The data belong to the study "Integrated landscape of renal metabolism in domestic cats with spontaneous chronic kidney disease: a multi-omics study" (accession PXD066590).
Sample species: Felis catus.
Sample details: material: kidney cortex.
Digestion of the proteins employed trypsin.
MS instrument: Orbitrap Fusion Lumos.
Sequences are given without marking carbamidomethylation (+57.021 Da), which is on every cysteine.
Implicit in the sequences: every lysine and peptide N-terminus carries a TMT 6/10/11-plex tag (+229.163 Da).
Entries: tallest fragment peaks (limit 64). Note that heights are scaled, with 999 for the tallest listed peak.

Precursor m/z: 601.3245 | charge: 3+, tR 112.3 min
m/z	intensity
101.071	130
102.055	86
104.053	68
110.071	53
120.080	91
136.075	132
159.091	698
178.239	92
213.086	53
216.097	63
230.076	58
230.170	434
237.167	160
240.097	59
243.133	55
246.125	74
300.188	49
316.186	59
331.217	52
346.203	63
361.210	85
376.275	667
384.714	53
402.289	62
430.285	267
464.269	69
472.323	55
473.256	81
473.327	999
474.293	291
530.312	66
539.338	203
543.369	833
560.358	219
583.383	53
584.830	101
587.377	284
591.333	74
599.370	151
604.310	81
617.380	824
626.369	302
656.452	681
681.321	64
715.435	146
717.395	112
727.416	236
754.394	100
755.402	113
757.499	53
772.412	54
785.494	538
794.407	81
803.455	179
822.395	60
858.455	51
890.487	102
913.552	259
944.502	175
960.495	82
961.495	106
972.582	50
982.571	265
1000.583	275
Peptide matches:
1) MLIQNDMTSYK	99%
Formula: C73[13C]8H134N16[15N]2O23S2
Monoisotopic mass: 1800.9520 Da
Precursor error: -0.2 ppm
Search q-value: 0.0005
Measured neutral mass: 1800.952 Da
Interpreted peaks:
Q immonium	101.07
M immonium	104.05
Y immonium	136.08
cleaved tag	230.17
b1	361.21
y1	376.28
b2	474.29
y2	539.34
b3	587.38
y3	626.37
b4	715.44
y4	727.42
y5	858.46
b6	944.50